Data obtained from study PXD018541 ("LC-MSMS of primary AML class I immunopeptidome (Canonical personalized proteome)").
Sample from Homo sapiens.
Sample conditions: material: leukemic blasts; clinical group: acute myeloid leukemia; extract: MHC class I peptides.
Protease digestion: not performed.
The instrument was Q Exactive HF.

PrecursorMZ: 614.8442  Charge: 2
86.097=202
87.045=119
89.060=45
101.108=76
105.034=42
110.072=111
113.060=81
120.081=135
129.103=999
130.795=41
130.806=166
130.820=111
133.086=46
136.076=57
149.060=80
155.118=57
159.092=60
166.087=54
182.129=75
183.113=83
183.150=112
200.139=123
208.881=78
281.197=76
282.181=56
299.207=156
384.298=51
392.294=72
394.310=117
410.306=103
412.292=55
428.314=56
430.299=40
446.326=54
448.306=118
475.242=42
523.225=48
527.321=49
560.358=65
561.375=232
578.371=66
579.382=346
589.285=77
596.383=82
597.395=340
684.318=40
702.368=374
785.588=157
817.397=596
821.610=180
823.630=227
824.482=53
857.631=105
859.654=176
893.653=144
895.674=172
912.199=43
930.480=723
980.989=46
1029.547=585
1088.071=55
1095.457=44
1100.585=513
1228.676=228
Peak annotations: 86.097 (imm(L/I)), 101.108 (a1), 159.092 (imm(W)), 182.129 (b2-H2O), 183.113 (b2-NH3), 200.139 (b2), 281.197 (b3-H2O), 282.181 (b3-NH3), 299.207 (b3), 384.298 (a4), 412.292 (b4), 475.242 (y3), 527.321 (b5), 589.285 (y4), 702.368 (y5), 817.397 (y6), 930.480 (y7), 1029.547 (y8), 1100.585 (y9), 1228.676 (p)
Proposed sequence: KAVIDLNNRW
Probability: 99%
Not ruled out: n/a
Precursor error: +1.2 ppm | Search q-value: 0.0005 | Protein match: Splicing factor U2AF 35 kDa subunit (U2AF1, Q01081) | Neutral mass: 1227.674 Da | Order taken from the database: N8-W10